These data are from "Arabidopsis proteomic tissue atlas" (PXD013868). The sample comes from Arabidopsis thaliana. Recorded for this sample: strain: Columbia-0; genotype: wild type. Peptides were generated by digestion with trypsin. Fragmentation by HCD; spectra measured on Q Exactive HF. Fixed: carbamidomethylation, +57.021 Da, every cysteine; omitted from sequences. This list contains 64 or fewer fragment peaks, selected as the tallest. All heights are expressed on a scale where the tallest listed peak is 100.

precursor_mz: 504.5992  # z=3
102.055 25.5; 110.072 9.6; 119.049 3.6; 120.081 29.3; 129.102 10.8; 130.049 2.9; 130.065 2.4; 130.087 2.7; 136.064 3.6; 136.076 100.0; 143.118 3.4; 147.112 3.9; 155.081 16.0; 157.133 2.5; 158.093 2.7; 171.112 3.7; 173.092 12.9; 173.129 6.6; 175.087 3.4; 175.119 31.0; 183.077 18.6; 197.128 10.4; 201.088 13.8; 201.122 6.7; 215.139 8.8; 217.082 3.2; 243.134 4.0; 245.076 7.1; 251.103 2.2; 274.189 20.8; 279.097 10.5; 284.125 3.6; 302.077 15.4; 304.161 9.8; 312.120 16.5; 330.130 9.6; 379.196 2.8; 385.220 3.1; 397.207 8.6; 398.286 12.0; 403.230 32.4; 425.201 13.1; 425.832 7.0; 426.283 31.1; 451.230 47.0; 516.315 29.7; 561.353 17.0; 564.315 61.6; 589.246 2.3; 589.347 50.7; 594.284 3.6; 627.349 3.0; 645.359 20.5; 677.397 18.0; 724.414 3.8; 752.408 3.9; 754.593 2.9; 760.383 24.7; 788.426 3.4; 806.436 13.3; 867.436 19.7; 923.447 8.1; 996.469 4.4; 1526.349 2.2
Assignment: RIGVYYDEIEVR
Confidence in the match: almost certain
Could also be: -
Mods: none; Formula: C68H106N18O21; Error: -1.5 ppm; Explained intensity: 54%; Order taken from the database: R1-V4
Peak annotations:
Imm-E: 102.055
Imm-Y: 136.076
int(IG-CO): 143.118
y1-NH3: 158.093
int(IG): 171.112
y1: 175.119
int(EI-CO): 215.139
int(DE-CO): 217.082
int(EI): 243.134
int(DE): 245.076
int(YD-CO): 251.103
y2: 274.189
int(YD): 279.097
y3-H2O: 385.220
a4: 398.286
y3: 403.230
b4: 426.283
y4: 516.315
a5: 561.353
b5: 589.347
y5-H2O: 627.349
y5: 645.359
a6: 724.414
b6: 752.408
y6: 760.383
b7: 867.436
y7: 923.447
Likely co-fragmented peptide: EAEILFER (2+), giving b2 201.088, y2 304.161, b3 330.130, y3 451.230, y4 564.315, y5 677.397, y6 806.436